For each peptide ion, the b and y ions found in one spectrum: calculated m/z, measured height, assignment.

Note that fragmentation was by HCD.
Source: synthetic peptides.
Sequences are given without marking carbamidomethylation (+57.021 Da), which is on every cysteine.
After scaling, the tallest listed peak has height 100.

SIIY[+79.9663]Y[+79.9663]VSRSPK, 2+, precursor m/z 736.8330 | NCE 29
	147.113 = 5 y1
	201.123 = 26 b2
	244.166 = 24 y2
	314.207 = 8 b3
	331.198 = 17 y3
	487.299 = 9 y4
	557.237 = 6 b4
	571.738 = 1 b8(2+)
	574.331 = 15 y5
	580.233 = 23 y8(2+)
	615.254 = 1 b9(2+)
	636.775 = 100 y9(2+)
	673.399 = 10 y6
	693.317 = 8 y10(2+)
	800.267 = 6 b5
	899.335 = 2 b6
	916.429 = 13 y7
	1142.468 = 17 b8
	1159.458 = 32 y8
	1229.500 = 11 b9
	1272.542 = 17 y9

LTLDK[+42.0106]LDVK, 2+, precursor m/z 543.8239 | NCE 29
	147.113 = 20 y1
	215.139 = 48 b2
	246.181 = 21 y2
	361.208 = 8 y3
	436.758 = 24 y7(2+)
	474.292 = 12 y4
	487.282 = 10 y8(2+)
	613.356 = 4 b5
	644.398 = 16 y5
	759.425 = 56 y6
	872.509 = 100 y7
	940.535 = 3 b8
	973.556 = 45 y8

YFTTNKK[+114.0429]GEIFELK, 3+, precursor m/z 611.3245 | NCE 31
	147.113 = 14 y1
	260.197 = 25 y2
	311.139 = 23 b2
	389.239 = 5 y3
	412.187 = 3 b3
	536.308 = 11 y4
	539.301 = 2 y8(2+)
	592.291 = 1 b9(2+)
	603.348 = 8 y9(2+)
	649.392 = 6 y5
	660.370 = 14 y10(2+)
	710.893 = 24 y11(2+)
	722.367 = 1 b11(2+)
	761.417 = 100 y12(2+)
	778.435 = 5 y6
	834.951 = 31 y13(2+)
	835.456 = 44 y7
	1077.594 = 8 y8
	1205.689 = 1 y9
	1319.732 = 1 y10

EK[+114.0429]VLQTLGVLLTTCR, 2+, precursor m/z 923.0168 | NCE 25
	175.119 = 6 y1
	335.150 = 8 y2
	372.188 = 34 b2
	436.197 = 16 y3
	471.256 = 40 b3
	537.245 = 44 y4
	567.321 = 4 y10(2+)
	584.340 = 19 b4
	650.329 = 38 y5
	712.399 = 16 b5
	763.413 = 68 y6
	813.446 = 14 b6
	862.482 = 19 y7
	919.503 = 100 y8
	926.531 = 30 b7
	983.552 = 8 b8
	1032.587 = 46 y9
	1082.620 = 25 b9
	1133.635 = 68 y10
	1195.704 = 16 b10
	1261.693 = 63 y11
	1308.789 = 13 b11
	1374.777 = 70 y12
	1409.836 = 6 b12
	1473.846 = 40 y13

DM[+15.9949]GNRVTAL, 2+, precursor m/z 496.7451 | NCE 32
	132.102 = 38 y1
	203.139 = 30 y2
	263.070 = 10 b2
	295.621 = 9 b5(2+)
	395.679 = 9 b7(2+)
	431.198 = 5 b8(2+)
	559.356 = 7 y5
	590.235 = 13 b5
	673.399 = 10 y6
	689.304 = 11 b6
	730.421 = 100 y7
	790.351 = 23 b7
	861.388 = 19 b8
	877.456 = 14 y8